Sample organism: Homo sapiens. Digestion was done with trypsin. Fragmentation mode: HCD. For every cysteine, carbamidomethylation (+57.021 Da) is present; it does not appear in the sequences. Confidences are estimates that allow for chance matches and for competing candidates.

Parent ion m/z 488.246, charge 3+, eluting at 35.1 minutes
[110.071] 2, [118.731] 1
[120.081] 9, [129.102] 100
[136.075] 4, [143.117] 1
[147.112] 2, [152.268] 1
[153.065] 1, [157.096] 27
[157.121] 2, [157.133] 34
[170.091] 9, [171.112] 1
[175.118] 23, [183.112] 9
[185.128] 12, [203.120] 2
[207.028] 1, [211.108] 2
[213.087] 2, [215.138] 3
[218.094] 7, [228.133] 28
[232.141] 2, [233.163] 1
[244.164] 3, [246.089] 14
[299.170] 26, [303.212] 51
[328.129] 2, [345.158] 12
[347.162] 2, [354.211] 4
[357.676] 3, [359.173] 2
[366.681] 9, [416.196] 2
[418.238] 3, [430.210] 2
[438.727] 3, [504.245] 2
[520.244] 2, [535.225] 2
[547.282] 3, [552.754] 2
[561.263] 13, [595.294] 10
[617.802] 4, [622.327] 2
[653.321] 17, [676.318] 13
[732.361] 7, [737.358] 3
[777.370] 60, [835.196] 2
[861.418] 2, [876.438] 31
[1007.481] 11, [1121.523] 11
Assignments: 175.12 [y1 +R], 303.21 [y2 +K], 418.24 [y3 +D], 547.28 [y4 +E], 676.32 [y5 +E], 777.37 [y6 +T], 876.44 [y7 +V], 438.73 [y7++], 1007.48 [y8 +M], 504.25 [y8++], 1121.52 [y9 +N], 561.26 [y9++], 617.80 [y10++ +I], 653.32 [y11++ +A], 157.10 [b2 +GV], 228.13 [b3 +A], 430.21 [y7-NH3++], 552.75 [y9-NH3++], 129.10 [a2], 143.12 [int(VA-CO)], 157.13 [int(AI-CO)], 171.11 [int(VA)], 185.13 [int(AI)], 218.09 [int(NM-CO)], 246.09 [int(NM)], 299.17 [int(AIN)], 345.16 [int(NMV)], 359.17 [int(INM)]
Candidate peptides: {"GVAINMVTEEDKR as its M+1 isotope": 0.90}
Backbone bonds with an ion: 11 of 12 | Protein match: Eukaryotic initiation factor 4A-I (EIF4A1, P60842) | Location: 370-382 | Order taken from the database: G1-V2